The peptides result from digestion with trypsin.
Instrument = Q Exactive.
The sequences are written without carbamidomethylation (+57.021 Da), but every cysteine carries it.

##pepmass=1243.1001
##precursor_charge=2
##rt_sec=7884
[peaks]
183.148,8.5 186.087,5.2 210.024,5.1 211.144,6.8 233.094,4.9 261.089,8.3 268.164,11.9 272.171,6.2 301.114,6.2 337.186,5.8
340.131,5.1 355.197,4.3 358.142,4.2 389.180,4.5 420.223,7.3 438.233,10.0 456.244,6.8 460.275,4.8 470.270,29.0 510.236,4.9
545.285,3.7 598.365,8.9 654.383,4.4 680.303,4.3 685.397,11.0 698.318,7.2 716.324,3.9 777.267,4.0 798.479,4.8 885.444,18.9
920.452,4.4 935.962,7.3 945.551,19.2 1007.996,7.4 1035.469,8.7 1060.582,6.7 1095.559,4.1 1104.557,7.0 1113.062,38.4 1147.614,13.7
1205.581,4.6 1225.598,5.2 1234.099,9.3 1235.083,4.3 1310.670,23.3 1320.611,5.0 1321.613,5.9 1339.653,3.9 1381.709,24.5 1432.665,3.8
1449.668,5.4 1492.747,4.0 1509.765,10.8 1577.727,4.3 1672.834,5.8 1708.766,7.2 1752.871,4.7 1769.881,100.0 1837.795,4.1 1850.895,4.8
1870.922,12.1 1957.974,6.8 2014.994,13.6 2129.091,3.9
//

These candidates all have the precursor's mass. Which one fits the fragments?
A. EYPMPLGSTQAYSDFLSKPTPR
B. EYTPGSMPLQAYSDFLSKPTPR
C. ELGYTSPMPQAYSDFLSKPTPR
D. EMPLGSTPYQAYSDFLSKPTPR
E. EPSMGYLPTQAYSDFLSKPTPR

D (EMPLGSTPYQAYSDFLSKPTPR). Count the b and y ions that match: 11 for A, 11 for B, 11 for C, 23 for D and 11 for E.

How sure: highly likely
Annotation: 183.148 = internal-PL-CO, 211.144 = internal-PL, 233.094 = a(2), 261.089 = b(2), 268.164 = internal-PLG, 272.171 = y(2), 340.131 = b(3)-H2O, 355.197 = internal-PLGS, 358.142 = b(3), 389.180 = internal-PYQ, 456.244 = internal-PLGST, 470.270 = y(4), 510.236 = b(5)-H2O, 598.365 = y(5), 685.397 = y(6), 698.318 = b(7)-H2O, 716.324 = b(7), 798.479 = y(7), 885.444 = y(15)^2+, 935.962 = y(16)^2+, 945.551 = y(8), 1007.996 = y(18)^2+, 1060.582 = y(9), 1104.557 = y(20)-NH3^2+, 1113.062 = y(20)^2+, 1147.614 = y(10), 1234.099 = p-H2O^2+, 1310.670 = y(11), 1381.709 = y(12), 1492.747 = y(13)-NH3, 1509.765 = y(13), 1672.834 = y(14), 1752.871 = y(15)-NH3, 1769.881 = y(15), 1870.922 = y(16), 1957.974 = y(17), 2014.994 = y(18)
Probably mixed in: NADMSEEMQQDAVDCATQALEK, charge 2, m/z 1242.51; its peaks: 186.087 = b(2), 301.114 = b(3), 460.275 = y(4), 777.267 = b(7), 920.452 = y(8), 1035.469 = y(9), 1205.581 = y(11), 1320.611 = y(12)